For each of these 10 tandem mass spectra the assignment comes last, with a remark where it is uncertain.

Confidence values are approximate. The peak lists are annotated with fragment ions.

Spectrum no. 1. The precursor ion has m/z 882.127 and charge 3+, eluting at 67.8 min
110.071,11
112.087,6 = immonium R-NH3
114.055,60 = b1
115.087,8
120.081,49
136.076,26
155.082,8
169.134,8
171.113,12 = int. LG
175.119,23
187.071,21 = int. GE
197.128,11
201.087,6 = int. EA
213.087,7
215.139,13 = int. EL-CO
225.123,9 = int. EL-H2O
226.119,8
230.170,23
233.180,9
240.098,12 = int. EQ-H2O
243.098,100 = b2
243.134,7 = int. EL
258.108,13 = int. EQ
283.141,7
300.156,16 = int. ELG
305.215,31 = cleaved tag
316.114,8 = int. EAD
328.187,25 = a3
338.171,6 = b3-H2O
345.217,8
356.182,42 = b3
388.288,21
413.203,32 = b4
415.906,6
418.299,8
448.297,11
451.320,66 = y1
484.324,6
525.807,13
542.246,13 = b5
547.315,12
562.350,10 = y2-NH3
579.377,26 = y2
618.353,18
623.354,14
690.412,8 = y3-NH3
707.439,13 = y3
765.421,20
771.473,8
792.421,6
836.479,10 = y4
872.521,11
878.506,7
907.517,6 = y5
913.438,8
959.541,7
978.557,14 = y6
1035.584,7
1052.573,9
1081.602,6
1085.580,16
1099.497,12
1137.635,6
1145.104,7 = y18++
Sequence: (ac)-AELGEADEAELQRLVAAEQQK(tmtpro) - 0.99
Bond coverage: 11 of 20
Protein match: Mitochondrial import inner membrane translocase subunit Tim8 B (TIMM8B, Q9Y5J9)

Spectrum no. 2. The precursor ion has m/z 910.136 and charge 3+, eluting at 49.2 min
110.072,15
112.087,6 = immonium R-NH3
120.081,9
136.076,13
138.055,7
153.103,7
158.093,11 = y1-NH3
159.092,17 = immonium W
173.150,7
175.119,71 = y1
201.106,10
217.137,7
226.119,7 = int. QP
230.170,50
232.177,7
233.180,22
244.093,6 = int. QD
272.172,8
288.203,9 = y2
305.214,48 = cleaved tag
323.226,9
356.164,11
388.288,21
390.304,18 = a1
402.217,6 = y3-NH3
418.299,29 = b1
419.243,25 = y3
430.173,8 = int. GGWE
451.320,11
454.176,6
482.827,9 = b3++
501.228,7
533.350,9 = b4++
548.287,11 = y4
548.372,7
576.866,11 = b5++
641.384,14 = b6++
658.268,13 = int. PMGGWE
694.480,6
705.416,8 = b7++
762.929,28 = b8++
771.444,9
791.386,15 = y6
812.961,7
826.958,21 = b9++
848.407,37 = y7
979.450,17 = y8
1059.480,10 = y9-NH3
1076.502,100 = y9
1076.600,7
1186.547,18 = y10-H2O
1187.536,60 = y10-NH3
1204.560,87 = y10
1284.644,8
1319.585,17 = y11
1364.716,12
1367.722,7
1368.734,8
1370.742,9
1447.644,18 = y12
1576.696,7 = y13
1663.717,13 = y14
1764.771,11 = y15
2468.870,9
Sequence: (tmtpro)-LK(tmtpro)NTSEQDQPMGGWEMIR - 0.99
Bond coverage: 15 of 17
Protein match: Lamin-B1 (LMNB1, P20700)

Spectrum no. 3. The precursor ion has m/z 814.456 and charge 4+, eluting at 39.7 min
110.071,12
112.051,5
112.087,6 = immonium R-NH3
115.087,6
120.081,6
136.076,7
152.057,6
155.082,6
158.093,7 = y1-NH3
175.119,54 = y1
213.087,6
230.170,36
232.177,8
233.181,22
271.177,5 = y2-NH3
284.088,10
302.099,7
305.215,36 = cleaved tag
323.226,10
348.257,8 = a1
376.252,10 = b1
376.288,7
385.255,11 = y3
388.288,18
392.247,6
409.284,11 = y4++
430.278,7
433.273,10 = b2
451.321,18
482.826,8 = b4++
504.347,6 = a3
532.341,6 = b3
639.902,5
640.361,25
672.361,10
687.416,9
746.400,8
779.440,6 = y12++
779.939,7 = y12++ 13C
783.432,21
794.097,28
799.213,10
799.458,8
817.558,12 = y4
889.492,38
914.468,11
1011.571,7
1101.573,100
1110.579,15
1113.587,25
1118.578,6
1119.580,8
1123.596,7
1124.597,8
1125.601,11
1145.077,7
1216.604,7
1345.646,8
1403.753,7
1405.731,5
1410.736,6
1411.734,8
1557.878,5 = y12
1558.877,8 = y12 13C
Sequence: (tmtpro)-AGVK(tmtpro)M(ox)VMIQDGPQNTGADK(tmtpro)PLR - 0.50 or (tmtpro)-AGVK(tmtpro)MVM(ox)IQDGPQNTGADK(tmtpro)PLR - 0.40
Protein match: Far upstream element-binding protein 1 (FUBP1, Q96AE4)

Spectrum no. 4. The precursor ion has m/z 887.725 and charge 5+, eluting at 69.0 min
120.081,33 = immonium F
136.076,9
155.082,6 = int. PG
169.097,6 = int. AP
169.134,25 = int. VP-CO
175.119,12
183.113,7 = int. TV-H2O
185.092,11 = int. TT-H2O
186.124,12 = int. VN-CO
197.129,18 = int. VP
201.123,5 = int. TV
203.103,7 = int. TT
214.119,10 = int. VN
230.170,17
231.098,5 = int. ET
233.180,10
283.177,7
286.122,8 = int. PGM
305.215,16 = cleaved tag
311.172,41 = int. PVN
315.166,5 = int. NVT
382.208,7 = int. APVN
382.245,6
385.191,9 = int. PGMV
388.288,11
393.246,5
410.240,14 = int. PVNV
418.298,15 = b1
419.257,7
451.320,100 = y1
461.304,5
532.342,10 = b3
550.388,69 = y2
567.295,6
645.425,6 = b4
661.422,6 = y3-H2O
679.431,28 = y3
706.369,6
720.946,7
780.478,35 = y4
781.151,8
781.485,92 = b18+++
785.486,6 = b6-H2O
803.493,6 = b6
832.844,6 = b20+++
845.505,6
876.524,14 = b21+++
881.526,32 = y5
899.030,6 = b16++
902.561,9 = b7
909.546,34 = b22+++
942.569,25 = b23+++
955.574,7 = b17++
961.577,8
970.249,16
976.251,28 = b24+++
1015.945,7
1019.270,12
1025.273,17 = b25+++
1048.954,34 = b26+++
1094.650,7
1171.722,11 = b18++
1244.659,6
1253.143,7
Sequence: (tmtpro)-IGGIGTVPVGRVETGVLK(tmtpro)PGMVVTFAPVNVTTEVK(tmtpro) - 0.99
Bond coverage: 20 of 34

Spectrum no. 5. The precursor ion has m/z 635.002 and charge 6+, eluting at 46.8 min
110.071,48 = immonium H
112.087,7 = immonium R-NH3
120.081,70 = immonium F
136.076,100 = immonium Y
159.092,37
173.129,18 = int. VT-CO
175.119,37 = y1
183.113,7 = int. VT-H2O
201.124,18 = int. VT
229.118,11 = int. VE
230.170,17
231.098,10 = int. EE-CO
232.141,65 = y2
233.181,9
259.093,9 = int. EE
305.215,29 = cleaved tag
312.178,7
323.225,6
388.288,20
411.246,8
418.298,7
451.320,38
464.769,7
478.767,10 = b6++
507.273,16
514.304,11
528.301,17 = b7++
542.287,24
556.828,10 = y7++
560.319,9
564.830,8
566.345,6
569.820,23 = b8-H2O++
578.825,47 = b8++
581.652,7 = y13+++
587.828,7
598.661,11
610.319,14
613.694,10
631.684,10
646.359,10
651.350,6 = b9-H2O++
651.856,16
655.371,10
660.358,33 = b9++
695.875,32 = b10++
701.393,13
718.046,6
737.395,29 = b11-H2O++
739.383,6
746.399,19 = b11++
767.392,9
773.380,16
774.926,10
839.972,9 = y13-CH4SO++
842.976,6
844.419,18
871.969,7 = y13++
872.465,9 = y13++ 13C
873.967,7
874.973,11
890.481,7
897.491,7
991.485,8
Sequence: (tmtpro)-SRGFGFVTYATVEEVDAAM(ox)NARPHK(tmtpro)VDGR - 0.90
Bond coverage: 10 of 28

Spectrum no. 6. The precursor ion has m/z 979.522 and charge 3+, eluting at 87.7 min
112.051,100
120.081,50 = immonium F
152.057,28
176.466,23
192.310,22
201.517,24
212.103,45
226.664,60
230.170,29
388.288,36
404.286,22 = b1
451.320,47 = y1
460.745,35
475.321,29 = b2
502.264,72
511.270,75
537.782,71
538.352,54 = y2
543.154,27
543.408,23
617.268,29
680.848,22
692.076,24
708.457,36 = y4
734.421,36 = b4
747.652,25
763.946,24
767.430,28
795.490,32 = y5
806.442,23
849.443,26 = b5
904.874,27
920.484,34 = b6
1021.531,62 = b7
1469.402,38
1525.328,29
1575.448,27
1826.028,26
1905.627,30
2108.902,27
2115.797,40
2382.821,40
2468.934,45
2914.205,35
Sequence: (tmtpro)-VAMQDATAQMAMLQFISSGLSK(tmtpro) - 0.90
Bond coverage: 10 of 21
Protein match: Aconitate hydratase, mitochondrial (ACO2, Q99798)

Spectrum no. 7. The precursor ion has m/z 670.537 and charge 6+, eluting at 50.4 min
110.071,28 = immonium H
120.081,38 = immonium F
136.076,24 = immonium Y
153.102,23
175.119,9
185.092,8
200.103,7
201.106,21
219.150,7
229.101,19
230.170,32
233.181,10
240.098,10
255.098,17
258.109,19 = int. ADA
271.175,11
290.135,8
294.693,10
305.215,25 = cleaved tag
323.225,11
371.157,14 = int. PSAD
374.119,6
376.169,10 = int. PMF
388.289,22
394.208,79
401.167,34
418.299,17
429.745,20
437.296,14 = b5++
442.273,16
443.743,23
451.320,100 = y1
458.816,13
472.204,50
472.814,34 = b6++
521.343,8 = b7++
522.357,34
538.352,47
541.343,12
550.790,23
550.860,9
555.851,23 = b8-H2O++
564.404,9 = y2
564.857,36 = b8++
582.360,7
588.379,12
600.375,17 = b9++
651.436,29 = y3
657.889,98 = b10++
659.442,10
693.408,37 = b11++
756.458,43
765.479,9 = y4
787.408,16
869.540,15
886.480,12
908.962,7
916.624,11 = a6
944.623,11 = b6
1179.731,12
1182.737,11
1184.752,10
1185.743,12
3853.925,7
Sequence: (tmtpro)-RVIISAPSADAPMFVM(ox)GVNHEK(tmtpro)YDNSLK(tmtpro) - 0.50 or (tmtpro)-RVIISAPSADAPM(ox)FVMGVNHEK(tmtpro)YDNSLK(tmtpro) - 0.40
Protein match: Glyceraldehyde-3-phosphate dehydrogenase (GAPDH, P04406)

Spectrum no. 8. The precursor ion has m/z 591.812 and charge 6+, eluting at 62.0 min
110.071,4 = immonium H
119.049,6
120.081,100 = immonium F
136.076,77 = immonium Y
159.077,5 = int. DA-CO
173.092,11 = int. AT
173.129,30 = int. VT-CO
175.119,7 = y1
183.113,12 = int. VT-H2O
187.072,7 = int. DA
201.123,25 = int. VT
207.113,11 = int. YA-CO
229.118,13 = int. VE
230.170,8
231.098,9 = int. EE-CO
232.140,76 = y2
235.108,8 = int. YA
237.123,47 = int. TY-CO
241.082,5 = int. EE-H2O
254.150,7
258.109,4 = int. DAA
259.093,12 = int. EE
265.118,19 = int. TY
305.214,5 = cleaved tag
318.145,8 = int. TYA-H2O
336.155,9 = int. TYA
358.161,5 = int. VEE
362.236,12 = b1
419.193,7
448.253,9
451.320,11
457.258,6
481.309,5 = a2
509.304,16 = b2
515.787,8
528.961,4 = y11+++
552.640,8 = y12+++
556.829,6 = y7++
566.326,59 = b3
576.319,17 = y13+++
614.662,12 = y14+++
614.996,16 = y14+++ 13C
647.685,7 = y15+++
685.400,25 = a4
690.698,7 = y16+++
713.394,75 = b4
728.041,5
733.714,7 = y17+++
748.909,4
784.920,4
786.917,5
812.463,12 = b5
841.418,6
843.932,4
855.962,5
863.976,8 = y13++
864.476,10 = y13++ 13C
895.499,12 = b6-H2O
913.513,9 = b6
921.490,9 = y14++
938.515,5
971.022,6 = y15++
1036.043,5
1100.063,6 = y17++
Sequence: (tmtpro)-GFGFVTYATVEEVDAAMNARPHK(tmtpro)VDGR - 0.99
Bond coverage: 16 of 26

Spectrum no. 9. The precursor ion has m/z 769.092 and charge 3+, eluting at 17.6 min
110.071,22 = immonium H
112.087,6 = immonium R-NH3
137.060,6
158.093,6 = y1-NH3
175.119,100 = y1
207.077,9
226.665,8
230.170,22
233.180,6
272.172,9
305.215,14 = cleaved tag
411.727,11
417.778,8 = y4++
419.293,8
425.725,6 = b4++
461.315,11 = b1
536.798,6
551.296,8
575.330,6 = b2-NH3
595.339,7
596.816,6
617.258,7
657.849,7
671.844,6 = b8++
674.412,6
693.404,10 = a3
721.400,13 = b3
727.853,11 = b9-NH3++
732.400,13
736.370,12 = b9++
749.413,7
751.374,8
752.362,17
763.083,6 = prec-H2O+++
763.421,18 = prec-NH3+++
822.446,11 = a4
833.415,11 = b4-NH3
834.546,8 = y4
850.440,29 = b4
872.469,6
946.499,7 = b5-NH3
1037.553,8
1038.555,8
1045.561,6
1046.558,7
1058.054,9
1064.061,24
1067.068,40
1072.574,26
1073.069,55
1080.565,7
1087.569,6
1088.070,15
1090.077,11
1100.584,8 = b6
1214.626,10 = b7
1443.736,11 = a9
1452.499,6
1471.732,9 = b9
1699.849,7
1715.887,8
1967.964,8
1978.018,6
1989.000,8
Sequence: (tmtpro)-RMEELHNQEVQK(tmtpro)R - 0.99
Bond coverage: 8 of 12
Protein match: Non-POU domain-containing octamer-binding protein (NONO, Q15233)

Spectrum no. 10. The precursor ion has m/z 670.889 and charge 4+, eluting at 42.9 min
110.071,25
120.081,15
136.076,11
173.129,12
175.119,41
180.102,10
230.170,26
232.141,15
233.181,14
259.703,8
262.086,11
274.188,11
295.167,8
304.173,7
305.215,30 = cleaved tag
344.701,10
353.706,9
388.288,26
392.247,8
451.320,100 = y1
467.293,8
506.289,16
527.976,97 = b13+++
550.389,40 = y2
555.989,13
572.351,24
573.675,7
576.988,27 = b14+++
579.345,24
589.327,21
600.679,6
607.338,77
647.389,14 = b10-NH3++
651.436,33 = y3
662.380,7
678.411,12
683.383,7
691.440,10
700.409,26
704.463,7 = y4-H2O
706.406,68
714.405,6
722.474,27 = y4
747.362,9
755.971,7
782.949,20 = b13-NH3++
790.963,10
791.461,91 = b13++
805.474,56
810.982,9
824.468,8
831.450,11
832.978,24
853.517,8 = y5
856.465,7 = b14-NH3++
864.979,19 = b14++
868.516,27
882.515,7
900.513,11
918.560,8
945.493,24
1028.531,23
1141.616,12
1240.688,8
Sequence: (tmtpro)-GRLNRLPAAGVGDM(ox)VMATVK(tmtpro) - 0.90
Bond coverage: 7 of 19
Protein match: Large ribosomal subunit protein uL14 (RPL23, P62829)

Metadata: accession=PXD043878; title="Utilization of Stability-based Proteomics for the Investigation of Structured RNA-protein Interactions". Organism(s): Homo sapiens. The sample: strain: LNCaP; material: nuclear lysate. Proteolysis: trypsin. Fragmentation by HCD; spectra measured on Orbitrap Exploris 480.